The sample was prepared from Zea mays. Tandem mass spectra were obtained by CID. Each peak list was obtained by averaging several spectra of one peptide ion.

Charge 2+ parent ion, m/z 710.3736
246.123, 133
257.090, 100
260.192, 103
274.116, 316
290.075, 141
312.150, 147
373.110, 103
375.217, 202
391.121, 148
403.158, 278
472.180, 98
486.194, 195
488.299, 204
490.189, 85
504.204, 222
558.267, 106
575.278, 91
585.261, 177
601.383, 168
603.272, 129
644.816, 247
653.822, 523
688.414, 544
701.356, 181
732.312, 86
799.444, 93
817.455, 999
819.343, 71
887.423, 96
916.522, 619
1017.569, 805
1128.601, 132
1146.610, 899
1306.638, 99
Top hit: LC[+57.0215]ETVESLLDLK (confidence 99%)
Modifications: carbamidomethylation on C2
Chemical formula: C61H106N14O22S
Explained intensity: 94%
Bond coverage: 10 of 11
Order taken from the database: L11-K12
Fragment annotation: 246.123 a2+, 260.192 y2+, 274.116 b2+, 290.075 int(C[+57.0215]E), 373.110 int(C[+57.0215]ET-H2O), 375.217 y3+, 391.121 int(C[+57.0215]ET), 403.158 b3+, 486.194 b4-H2O+, 488.299 y4+, 490.189 int(C[+57.0215]ETV), 504.204 b4+, 575.278 a5+, 585.261 b5-H2O+, 601.383 y5+, 603.272 b5+, 644.816 y11-H2O++, 653.822 y11++, 688.414 y6+, 701.356 prec-H2O++, 732.312 b6+, 799.444 y7-H2O+, 817.455 y7+, 819.343 b7+, 916.522 y8+, 1017.569 y9+, 1128.601 y10-H2O+, 1146.610 y10+, 1306.638 y11+